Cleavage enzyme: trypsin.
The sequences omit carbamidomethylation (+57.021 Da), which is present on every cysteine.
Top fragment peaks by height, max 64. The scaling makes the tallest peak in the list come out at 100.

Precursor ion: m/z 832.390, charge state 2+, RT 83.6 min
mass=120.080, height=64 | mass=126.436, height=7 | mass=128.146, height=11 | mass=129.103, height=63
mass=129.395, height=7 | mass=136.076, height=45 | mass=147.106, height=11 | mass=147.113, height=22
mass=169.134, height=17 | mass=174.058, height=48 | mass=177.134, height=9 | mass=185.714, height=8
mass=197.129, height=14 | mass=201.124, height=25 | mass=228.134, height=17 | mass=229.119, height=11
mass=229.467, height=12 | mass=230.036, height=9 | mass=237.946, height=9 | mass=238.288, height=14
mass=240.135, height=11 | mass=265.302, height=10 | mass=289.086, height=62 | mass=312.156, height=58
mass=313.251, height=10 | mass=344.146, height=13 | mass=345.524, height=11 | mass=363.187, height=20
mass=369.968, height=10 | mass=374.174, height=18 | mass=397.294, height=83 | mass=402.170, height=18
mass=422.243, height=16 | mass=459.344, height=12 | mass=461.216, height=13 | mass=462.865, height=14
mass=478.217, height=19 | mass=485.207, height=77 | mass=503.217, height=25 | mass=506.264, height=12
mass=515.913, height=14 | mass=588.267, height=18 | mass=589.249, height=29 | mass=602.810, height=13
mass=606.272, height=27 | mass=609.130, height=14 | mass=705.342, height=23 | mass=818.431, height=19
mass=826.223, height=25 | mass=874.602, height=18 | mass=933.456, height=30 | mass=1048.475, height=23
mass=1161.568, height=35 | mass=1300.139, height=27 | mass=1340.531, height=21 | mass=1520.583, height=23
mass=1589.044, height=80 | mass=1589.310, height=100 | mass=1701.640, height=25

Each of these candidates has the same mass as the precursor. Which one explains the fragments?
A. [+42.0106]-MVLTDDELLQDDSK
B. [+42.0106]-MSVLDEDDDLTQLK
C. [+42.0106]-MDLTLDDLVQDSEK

Answer: C

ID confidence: confident
Peaks accounted for: 129.103 y1-H2O | 147.113 y1 | 174.058 b1 | 289.086 b2 | 344.146 LDD internal | 363.187 y3 | 374.174 a3 | 402.170 b3 | 478.217 y4 | 485.207 b4-H2O | 503.217 b4 | 588.267 y5-H2O | 589.249 y5-NH3 | 606.272 y5 | 705.342 y6 | 818.431 y7 | 933.456 y8 | 1048.475 y9 | 1161.568 y10